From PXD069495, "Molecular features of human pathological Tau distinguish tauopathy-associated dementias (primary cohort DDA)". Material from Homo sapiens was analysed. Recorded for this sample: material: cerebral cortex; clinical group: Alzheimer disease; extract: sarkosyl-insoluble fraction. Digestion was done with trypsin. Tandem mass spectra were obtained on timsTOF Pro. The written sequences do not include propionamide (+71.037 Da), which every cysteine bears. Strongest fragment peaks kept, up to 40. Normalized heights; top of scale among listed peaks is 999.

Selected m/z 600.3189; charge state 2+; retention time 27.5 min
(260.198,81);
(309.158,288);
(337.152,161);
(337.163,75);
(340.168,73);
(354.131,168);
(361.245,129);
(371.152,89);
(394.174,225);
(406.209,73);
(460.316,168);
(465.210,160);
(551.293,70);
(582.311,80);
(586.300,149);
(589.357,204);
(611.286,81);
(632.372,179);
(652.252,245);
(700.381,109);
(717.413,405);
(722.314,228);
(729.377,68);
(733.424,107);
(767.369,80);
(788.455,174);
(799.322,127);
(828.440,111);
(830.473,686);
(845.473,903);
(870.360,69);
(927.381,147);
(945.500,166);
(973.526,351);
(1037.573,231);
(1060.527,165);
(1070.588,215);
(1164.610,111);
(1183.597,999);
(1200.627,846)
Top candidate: EPGAGAQEVTLK (prob. 99%)
PTMs: none
Formula: C51H86N14O19
Bond coverage: 9 of 11
Taxon: Homo sapiens
Precursor neutral mass: 1198.623 Da
Stretches of unproven order: G3-A4, L11-K12
Fragment annotation: 260.198: y2+ | 337.152: b4-H2O+ | 361.245: y3+ | 394.174: b5-H2O+ | 460.316: y4+ | 465.210: b6-H2O+ | 589.357: y5+ | 611.286: b7+ | 700.381: y6-NH3+ | 717.413: y6+ | 722.314: b8-H2O+ | 788.455: y7+ | 828.440: y8-NH3+ | 845.473: y8+ | 973.526: y10+ | 1070.588: y11+